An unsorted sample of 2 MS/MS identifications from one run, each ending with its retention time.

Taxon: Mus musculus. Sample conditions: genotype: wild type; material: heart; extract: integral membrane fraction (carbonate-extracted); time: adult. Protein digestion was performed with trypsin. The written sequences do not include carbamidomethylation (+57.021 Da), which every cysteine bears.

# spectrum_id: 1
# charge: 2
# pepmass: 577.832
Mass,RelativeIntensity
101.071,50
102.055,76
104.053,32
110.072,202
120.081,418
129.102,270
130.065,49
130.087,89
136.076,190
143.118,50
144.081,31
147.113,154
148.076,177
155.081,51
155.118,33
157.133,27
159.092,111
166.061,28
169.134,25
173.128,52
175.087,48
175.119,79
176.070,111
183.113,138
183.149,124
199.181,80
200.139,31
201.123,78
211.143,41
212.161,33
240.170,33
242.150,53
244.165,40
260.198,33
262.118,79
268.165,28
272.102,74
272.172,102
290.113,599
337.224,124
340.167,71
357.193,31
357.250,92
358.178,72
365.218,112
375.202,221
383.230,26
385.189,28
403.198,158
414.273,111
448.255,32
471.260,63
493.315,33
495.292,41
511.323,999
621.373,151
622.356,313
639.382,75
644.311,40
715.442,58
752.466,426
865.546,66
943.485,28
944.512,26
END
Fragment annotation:
mz,ion
101.071,Imm-Q
120.081,Imm-F
129.102,y1-H2O
130.087,y1-NH3
147.113,y1
148.076,a1
155.081,int. PG
176.070,b1
183.149,int. PI-CO
211.143,int. PI
242.150,int. IQ
260.198,y2
262.118,a2
268.165,int. GPI
272.102,b2-H2O
290.113,b2
357.250,y3
365.218,int. PGPI
375.202,a3
385.189,b3-H2O
403.198,b3
414.273,y4
511.323,y5
622.356,y6-NH3
639.382,y6
752.466,y7
865.546,y8
Peptide matches:
1) [Formyl]-FNIIQPGPIK | 90%
tR = 120.7 min

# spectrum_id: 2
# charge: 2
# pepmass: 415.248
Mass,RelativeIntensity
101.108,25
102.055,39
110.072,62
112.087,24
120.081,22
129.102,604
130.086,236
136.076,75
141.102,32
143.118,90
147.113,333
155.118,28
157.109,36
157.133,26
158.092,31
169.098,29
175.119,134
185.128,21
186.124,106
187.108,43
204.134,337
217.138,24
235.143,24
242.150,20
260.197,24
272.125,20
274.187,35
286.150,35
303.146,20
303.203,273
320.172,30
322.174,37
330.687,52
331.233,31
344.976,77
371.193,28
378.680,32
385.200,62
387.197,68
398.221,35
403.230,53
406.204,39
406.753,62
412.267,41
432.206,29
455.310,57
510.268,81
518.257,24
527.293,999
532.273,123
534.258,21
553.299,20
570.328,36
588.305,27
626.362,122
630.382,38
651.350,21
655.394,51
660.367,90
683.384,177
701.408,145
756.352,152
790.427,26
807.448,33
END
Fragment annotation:
mz,ion
101.108,Imm-K
112.087,Imm-R-NH3
129.102,y1-H2O
130.086,y1-NH3
147.113,y1
157.133,int. LA-CO
185.128,int. LA
186.124,y2-H2O
187.108,y2-NH3
204.134,y2
272.125,int. DVG
303.203,y3
371.193,int. LAAD
412.267,b4
510.268,b5-NH3
527.293,b5
626.362,b6
683.384,b7
Peptide matches:
1) RLAADVGK | 95%
tR = 24.8 min